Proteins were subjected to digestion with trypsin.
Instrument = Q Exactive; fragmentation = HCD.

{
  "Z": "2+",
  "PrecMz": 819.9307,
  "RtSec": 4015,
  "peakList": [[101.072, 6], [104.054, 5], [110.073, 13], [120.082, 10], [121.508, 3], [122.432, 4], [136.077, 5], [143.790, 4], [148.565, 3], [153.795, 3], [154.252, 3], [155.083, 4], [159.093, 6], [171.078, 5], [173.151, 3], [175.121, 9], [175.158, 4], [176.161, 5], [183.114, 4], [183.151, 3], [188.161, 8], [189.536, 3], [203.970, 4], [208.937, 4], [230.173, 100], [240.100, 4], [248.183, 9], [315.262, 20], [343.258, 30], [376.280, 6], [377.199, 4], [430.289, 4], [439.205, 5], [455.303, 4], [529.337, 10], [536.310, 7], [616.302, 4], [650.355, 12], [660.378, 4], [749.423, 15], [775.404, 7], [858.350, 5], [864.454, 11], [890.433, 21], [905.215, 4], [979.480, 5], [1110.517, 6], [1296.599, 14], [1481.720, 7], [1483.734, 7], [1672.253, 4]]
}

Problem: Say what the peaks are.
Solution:
104.054	imm M
159.093	imm W
230.173	tag ion
315.262	a1
343.258	b1
376.280	y1
529.337	b2
536.310	y2
650.355	y3
660.378	b3
749.423	y4
775.404	b4
864.454	y5
890.433	b5
979.480	y6
1110.517	y7
1296.599	y8

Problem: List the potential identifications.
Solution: [TMT6plex]-IWMDDVNC[Carbamidomethyl]K[TMT6plex]
Posterior probability: 0.99

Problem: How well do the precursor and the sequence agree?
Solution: Error in ppm: +9.6 (calculated m/z 819.9228).

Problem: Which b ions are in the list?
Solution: b1, b2, b3, b4 and b5.

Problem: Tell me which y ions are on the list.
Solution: y1, y2, y3, y4, y5, y6, y7 and y8.